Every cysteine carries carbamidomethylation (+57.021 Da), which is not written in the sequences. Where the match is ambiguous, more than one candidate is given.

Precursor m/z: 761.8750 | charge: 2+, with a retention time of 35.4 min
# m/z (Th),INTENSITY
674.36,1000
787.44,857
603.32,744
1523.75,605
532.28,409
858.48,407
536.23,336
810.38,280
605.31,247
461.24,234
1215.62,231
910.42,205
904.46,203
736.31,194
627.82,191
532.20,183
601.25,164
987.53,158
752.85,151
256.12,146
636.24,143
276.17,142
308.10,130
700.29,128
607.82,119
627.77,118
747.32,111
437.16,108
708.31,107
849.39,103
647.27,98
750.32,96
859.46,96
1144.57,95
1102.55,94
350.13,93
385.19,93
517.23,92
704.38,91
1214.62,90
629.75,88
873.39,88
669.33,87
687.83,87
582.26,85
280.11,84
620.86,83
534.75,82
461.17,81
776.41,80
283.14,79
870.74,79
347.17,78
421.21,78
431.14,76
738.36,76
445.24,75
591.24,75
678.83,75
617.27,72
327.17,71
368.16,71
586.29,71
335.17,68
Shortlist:
  VSSFDEALAAANATR (very high, 99%)
Mods: none
Chemical formula: C64H103N19O24
Mass error: -4.5 ppm
Explained intensity: 45%
Bonds covered: 9 of 14
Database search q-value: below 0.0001
From protein: N-succinylglutamate 5-semialdehyde dehydrogenase 2 (astD2, Q9A7W2)
Measured neutral mass: 1521.735 Da
Order not fixed by the main ion series: V1-F4, N12-A13, T14-R15
Annotation:
y2+: 276.17
b4+: 421.21
y4+: 461.24
y5+: 532.28
b5+: 536.23
y6-NH3+: 586.29
y6+: 603.32
b6-H2O+: 647.27
y7+: 674.36
b7+: 736.31
y8+: 787.44
b8+: 849.39
y9+: 858.48
y10+: 987.53
y11+: 1102.55

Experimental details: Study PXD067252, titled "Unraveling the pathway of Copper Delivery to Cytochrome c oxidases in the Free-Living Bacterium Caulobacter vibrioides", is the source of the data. The sample material stems from Caulobacter vibrioides NA1000. Recorded for this sample: strain: NA1000; material: whole cells. Protease used: trypsin. These spectra were measured on timsTOF Pro.